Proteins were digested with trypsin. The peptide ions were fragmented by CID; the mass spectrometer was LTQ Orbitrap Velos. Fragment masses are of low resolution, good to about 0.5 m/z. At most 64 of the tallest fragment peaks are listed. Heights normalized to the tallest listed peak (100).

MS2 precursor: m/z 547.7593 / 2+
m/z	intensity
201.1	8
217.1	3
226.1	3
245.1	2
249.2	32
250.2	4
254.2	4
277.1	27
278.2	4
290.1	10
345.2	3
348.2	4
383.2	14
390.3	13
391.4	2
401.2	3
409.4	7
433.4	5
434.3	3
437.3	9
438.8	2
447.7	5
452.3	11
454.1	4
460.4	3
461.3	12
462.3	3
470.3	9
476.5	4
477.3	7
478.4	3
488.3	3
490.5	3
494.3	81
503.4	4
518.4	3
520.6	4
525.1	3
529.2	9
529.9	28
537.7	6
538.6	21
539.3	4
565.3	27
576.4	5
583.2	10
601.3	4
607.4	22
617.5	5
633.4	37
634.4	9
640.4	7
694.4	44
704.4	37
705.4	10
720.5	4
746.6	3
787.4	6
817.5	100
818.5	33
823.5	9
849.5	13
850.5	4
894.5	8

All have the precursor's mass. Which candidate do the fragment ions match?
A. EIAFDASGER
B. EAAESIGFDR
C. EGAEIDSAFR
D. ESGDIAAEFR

The answer is B.

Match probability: 99%
Marked peaks: b2 201.1, b3-H2O 254.2, y2 290.1, b4-H2O 383.2, b4 401.2, y3 437.3, b5-H2O 470.3, y4-NH3 477.3, b5 488.3, y4 494.3, b6-H2O 583.2, b6 601.3, y5 607.4, b7-H2O 640.4, y6 694.4, b8-H2O 787.4, y7 823.5, y8 894.5